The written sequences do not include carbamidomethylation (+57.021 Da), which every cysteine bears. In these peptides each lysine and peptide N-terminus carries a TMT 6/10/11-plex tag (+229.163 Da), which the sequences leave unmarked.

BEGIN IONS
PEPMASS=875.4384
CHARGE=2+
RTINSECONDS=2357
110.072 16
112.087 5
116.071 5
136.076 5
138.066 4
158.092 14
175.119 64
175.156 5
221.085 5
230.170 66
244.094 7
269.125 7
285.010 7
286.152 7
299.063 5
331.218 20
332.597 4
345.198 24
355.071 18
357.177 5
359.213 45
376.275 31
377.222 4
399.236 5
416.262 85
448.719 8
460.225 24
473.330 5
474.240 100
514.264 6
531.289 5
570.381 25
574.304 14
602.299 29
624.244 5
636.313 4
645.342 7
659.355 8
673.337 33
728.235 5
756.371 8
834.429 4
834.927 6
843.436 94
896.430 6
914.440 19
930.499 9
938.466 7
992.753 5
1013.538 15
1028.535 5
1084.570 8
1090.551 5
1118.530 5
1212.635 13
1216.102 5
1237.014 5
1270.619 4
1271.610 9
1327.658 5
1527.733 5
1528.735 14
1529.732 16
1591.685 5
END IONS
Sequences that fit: {"EDQAM[Oxidation]SAIQDLQR": "99%"}
Mods: oxidation on M5; Formula: C68[13C]4H121N20[15N]O27S; Monoisotopic mass: 1748.8566 Da; Share of listed intensity explained: 68%; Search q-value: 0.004; Measured neutral mass: 1748.862 Da; Order not shown by the fragments: S6-Q9, L11-Q12
Interpreted peaks: 175.119 is y1 | 416.262 is y3 | 531.289 is y4 | 930.499 is y8 | 359.213 is b1 | 474.240 is b2 | 602.299 is b3 | 673.337 is b4 | 158.092 is y1-NH3 | 286.152 is y2-NH3 | 399.236 is y3-NH3 | 514.264 is y4-NH3 | 1013.538 is y9-CH4SO | 1084.570 is y10-CH4SO | 1212.635 is y11-CH4SO | 1327.658 is y12-CH4SO | 756.371 is b5-CH4SO | 914.440 is b7-CH4SO | 1270.619 is b10-CH4SO | 331.218 is a1 | 574.304 is a3 | 645.342 is a4 | 843.436 is parent-CH4SO^2+ | 244.094 is int. DQ | 357.177 is int. IQD | 112.087 is R-NH3 immonium | 230.170 is cleaved tag

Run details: Organism: Mus musculus. The proteins were cleaved with trypsin. The fragmentation method was HCD, and the measurements were made on Q Exactive.